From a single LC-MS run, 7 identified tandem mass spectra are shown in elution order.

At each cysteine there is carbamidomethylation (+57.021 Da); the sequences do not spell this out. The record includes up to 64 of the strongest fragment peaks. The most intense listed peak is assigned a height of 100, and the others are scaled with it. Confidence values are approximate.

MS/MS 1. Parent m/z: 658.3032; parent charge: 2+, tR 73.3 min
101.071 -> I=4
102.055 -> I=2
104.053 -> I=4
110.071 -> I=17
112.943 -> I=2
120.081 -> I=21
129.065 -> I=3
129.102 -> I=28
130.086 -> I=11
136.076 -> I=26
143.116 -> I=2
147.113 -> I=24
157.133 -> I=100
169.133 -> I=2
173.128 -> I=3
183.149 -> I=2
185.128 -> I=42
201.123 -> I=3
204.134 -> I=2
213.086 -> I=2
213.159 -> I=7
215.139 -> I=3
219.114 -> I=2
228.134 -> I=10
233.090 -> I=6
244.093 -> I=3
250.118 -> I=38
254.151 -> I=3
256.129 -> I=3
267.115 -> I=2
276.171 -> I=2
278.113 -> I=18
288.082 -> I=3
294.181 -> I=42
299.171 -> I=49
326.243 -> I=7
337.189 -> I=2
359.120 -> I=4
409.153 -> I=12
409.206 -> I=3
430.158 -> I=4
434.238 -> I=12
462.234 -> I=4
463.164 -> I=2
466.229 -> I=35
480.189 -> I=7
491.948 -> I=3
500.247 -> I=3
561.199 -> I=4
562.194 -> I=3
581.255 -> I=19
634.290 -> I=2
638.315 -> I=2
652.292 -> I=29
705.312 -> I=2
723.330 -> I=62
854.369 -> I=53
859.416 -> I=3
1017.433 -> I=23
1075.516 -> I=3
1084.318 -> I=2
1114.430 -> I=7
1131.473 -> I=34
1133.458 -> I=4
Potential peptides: {"AINYMAADGDFK": "firm, 99%"}
Intensity explained: 86%
From protein: Galectin-1 (LGALS1, P09382)
Precursor neutral mass: 1314.592 Da
Fragment ions: a2 (157.13), y7 (723.33), y8 (854.37), b3 (299.17), b2 (185.13), y2 (294.18), internal-NY-CO (250.12), y4 (466.23), y10 (1131.47), y6 (652.29), y1-H2O (129.10), Y immonium (136.08), y1 (147.11), y9 (1017.43), F immonium (120.08), y5 (581.26), internal-NY (278.11), a4 (434.24), internal-NYM (409.15), y1-NH3 (130.09), internal-IN (228.13), internal-NYMA (480.19), M immonium (104.05), b4 (462.23), internal-ADGD (359.12), y3 (409.21), internal-DGD (288.08), internal-ADG (244.09), y7-H2O (705.31), y2-H2O (276.17)

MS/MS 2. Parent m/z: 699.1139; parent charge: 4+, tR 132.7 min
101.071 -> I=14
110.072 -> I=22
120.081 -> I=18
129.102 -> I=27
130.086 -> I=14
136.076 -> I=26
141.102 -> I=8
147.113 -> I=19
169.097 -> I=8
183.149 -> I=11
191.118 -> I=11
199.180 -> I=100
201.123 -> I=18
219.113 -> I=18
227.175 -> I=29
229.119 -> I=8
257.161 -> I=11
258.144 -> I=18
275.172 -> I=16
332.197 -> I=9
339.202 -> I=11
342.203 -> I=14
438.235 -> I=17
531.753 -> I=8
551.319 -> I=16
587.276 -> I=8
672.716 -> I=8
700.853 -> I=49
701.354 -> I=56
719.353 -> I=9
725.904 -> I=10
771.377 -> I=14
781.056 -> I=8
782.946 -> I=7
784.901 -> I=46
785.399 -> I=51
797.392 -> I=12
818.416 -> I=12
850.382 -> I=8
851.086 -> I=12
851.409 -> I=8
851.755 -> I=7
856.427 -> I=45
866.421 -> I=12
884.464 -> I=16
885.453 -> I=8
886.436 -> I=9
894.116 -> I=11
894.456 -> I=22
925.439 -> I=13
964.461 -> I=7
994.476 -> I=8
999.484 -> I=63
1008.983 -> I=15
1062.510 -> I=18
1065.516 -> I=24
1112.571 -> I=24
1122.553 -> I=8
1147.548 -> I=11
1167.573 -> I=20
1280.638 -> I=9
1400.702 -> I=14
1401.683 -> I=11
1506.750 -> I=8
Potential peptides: {"ILDINRLGQSDPAPLQHQMDIYQK": "firm, 99%"}
Intensity explained: 64%
From protein: Transketolase (TKT, P29401)
Precursor neutral mass: 2792.426 Da
Fragment ions: a2 (199.18), y11^2 isotope (701.35), y13^2 isotope (785.40), y11^2 (700.85), y13^2 (784.90), y22^3 (856.43), b2 (227.18), y1-H2O (129.10), Y immonium (136.08), y23^3 isotope (894.46), H immonium (110.07), y1 (147.11), internal-LD-CO (201.12), y8 (1062.51), y2-NH3 (258.14), y3 (438.24), y4 (551.32), y2 (275.17), y11 (1400.70), y1-NH3 (130.09), Q immonium (101.07), b3 (342.20), y7 (925.44), y6 (797.39), y2-H2O (257.16), internal-PLQ (339.20), y23^3 (894.12), internal-LD (229.12), y8^2 (531.75), internal-PA-CO (141.10), y9-NH3^2 (587.28), internal-PA (169.10)

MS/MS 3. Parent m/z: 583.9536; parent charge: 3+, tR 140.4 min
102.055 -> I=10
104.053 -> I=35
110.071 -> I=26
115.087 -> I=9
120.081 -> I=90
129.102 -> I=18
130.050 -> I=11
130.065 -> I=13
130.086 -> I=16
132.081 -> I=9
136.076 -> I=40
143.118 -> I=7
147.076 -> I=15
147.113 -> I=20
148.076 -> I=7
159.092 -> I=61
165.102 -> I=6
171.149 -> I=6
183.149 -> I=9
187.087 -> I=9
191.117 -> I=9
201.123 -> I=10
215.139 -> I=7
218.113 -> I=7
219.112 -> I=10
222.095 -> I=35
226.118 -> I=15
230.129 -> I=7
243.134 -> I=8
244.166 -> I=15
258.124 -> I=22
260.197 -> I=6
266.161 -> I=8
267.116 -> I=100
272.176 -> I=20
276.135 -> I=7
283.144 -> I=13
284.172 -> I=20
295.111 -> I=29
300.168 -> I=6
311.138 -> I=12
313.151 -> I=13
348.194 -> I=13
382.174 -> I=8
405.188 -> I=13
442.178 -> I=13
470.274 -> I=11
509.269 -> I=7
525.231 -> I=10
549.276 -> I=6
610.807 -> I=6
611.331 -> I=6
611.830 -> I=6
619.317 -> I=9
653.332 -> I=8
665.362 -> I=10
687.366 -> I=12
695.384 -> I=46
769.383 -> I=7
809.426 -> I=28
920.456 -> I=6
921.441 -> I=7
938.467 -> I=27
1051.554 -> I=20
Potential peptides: {"MYFAWLENPQSVHK": "firm, 99%"}
Intensity explained: 77%
From protein: 2-oxoglutarate dehydrogenase-like, mitochondrial (OGDHL, Q9ULD0)
Precursor neutral mass: 1748.839 Da
Fragment ions: a2 (267.12), F immonium (120.08), W immonium (159.09), y6 (695.38), Y immonium (136.08), M immonium (104.05), b2 (295.11), y7 (809.43), y8 (938.47), H immonium (110.07), internal-AW (258.12), y2 (284.17), y9 (1051.55), y1 (147.11), internal-WL-CO (272.18), y1-H2O (129.10), y1-NH3 (130.09), internal-PQ (226.12), internal-FAW (405.19), internal-YF-CO (283.14), b3 (442.18), internal-PQS (313.15), y6^2 (348.19), internal-YF (311.14), y4 (470.27), E immonium (102.06), internal-FA (219.11), y10^2 (619.32), internal-FA-CO (191.12), internal-LE (243.13), internal-YFA (382.17), y2-H2O (266.16), internal-AW-CO (230.13), y8-NH3 (921.44), internal-LE-CO (215.14), internal-WL (300.17), y8-H2O (920.46), internal-PQSVH (549.28), y10-NH3^2 (610.81)

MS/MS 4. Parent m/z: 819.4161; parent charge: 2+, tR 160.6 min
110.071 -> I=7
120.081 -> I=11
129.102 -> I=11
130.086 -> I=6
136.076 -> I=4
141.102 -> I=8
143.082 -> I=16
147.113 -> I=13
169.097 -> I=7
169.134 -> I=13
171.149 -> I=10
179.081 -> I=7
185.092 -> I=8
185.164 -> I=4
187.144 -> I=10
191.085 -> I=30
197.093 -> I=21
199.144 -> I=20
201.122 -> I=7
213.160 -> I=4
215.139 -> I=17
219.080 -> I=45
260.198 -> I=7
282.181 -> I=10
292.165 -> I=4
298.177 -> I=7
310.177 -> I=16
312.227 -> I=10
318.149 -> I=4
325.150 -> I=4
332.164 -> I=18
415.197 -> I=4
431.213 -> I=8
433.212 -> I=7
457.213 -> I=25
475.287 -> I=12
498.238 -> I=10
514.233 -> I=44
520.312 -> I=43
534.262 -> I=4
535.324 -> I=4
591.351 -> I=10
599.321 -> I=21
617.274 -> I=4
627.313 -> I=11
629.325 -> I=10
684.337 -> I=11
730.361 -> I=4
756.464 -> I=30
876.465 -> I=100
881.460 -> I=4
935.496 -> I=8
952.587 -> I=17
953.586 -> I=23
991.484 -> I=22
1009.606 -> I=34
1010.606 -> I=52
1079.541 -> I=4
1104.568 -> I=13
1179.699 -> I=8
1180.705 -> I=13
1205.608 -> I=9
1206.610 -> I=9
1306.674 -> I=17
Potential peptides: {"SMITTLDPGMAPYIK": "firm, 99%"}
Intensity explained: 41%
From protein: Protein PRRC1 (PRRC1, Q96M27)
Precursor neutral mass: 1636.818 Da
Fragment ions: y8 (876.47), b2 (219.08), y4 (520.31), a2 (191.09), y9 (991.48), b3 (332.16), y12 (1306.67), y1 (147.11), y10 (1104.57), y1-H2O (129.10), y5 (591.35), b6-H2O (629.33), y11 isotope (1206.61), y11 (1205.61), internal-TTLD (431.21), y2 (260.20), b4 (433.21), y1-NH3 (130.09), Y immonium (136.08), internal-PGMAPY (617.27), b5 (534.26), b4-H2O (415.20)

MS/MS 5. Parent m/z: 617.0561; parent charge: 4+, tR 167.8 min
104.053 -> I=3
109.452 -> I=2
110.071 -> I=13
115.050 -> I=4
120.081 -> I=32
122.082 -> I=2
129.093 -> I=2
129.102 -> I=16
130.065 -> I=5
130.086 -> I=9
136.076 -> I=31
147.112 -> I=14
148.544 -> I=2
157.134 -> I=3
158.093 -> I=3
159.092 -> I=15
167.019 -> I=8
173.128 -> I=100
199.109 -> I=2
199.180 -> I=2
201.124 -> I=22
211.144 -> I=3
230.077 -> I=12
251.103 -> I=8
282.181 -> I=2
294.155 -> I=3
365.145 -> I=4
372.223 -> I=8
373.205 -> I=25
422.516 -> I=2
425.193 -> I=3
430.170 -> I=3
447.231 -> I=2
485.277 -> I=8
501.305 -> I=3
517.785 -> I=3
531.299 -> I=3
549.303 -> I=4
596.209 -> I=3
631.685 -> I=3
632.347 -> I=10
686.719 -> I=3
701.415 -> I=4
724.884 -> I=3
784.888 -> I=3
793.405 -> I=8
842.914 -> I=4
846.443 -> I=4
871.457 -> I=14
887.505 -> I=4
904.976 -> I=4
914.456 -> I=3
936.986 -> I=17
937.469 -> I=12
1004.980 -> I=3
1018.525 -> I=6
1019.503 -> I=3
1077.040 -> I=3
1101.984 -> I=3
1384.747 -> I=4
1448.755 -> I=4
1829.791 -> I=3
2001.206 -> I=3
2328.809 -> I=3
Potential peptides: {"SLGGDYMGVHPM(ox)GLFWSLKPEK": "firm, 99%"}
Intensity explained: 72%
From protein: Bile acid-CoA:amino acid N-acyltransferase (BAAT, Q14032)
Precursor neutral mass: 2464.195 Da
Fragment ions: a2 (173.13), F immonium (120.08), Y immonium (136.08), y3 (373.21), b2 (201.12), y16^2 (936.99), y1-H2O (129.10), W immonium (159.09), y15^2 (871.46), y1 (147.11), H immonium (110.07), internal-GGD (230.08), y1-NH3 (130.09), y13^2 (793.41), y17^2 (1018.53), internal-GG (115.05), y16-CH4SO^2 (904.98), y7 (887.51), y6 (701.42), y12 (1448.76), M immonium (104.05), y12^2 (724.88), y4 (501.31), internal-MGVH (425.19), y8^2 (517.79), internal-GVH (294.16), y13-NH3^2 (784.89)

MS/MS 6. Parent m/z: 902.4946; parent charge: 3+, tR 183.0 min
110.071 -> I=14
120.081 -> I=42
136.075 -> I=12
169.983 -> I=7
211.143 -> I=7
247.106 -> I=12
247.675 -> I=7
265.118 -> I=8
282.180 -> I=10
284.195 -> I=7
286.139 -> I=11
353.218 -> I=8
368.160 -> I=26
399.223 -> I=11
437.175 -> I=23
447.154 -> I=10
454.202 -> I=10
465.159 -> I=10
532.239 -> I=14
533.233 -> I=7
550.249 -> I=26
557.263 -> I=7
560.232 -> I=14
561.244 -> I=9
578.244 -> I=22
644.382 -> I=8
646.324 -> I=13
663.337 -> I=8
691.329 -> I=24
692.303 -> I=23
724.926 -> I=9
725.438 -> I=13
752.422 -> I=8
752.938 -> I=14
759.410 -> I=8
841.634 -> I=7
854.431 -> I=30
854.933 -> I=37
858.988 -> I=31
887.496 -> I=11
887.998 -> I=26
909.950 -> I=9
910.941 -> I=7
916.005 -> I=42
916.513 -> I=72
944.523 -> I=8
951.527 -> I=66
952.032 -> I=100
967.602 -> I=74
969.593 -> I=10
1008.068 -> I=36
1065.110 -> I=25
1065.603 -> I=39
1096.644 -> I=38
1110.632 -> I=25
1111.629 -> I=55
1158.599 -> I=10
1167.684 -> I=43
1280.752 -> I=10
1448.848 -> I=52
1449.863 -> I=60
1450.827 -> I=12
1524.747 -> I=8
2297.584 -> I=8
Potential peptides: {"EYDGILIAGGPGNPALAEPLIQNVRK": "firm, 99%"}
Intensity explained: 58%
From protein: Carbamoyl-phosphate synthase [ammonia], mitochondrial (CPS1, P31327)
Precursor neutral mass: 2704.462 Da
Fragment ions: y19^2 isotope (952.03), y8 (967.60), y18^2 isotope (916.51), y19^2 (951.53), y13 isotope (1449.86), y13 (1448.85), y10 (1167.68), y18^2 (916.01), y9 (1096.64), y20^2 (1008.07), y16^2 (858.99), a5 (550.25), b6 (691.33), b5 (578.24), b5-H2O (560.23), Y immonium (136.08), internal-DGI (286.14), internal-DGIL (399.22), y17^2 (887.50), b4 (465.16), internal-PAL (282.18), y11 (1280.75), b4-H2O (447.15), y13^2 (724.93), y5 (644.38), internal-PALA (353.22), a2 (265.12), internal-GIL (284.20)

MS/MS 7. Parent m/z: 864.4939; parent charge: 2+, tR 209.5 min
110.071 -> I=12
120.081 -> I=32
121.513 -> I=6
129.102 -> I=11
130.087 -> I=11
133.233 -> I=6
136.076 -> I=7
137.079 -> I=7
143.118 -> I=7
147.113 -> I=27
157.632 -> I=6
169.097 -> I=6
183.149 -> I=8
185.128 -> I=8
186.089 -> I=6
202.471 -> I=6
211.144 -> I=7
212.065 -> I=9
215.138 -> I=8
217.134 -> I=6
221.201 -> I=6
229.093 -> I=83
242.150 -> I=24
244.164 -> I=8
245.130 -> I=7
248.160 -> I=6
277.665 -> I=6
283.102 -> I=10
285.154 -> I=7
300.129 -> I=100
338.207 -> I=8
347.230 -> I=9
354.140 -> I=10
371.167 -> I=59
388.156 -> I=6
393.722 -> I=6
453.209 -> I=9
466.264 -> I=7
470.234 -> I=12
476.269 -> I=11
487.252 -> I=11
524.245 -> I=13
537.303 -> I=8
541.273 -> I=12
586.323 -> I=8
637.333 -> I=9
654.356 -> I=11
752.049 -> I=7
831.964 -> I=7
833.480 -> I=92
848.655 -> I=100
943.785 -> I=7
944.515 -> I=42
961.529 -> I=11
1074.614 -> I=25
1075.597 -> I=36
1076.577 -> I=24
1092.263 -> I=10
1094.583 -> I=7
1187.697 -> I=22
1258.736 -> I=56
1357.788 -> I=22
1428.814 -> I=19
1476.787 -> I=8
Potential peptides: {"NNAAVALLQPFLEVTK": "good, 90%"}
Intensity explained: 68%
From protein: L-xylulose reductase (DCXR, Q7Z4W1)
Precursor neutral mass: 1726.973 Da
Fragment ions: b3 (300.13), y7 (833.48), b2 (229.09), b4 (371.17), y11 (1258.74), y8-NH3 (944.52), F immonium (120.08), y1 (147.11), y9 (1074.61), internal-LQ (242.15), y10 (1187.70), y12 (1357.79), b6-NH3 (524.25), b6 (541.27), b5 (470.23), y4 (476.27), y1-NH3 (130.09), internal-PFLE (487.25), b7 (654.36), y1-H2O (129.10), y8 (961.53), b4-NH3 (354.14), b3-NH3 (283.10), b5-NH3 (453.21), y3 (347.23), b2-NH3 (212.07), b7-NH3 (637.33), internal-PFLEV (586.32), internal-AL (185.13), internal-PF (245.13), internal-PF-CO (217.13), internal-NA (186.09), y2 (248.16)

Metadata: Derived from Homo sapiens. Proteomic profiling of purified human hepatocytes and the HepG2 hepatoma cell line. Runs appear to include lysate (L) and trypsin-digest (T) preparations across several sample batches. The sample: method: Q Exactive, LC-MS/MS. Fragmentation was carried out by HCD.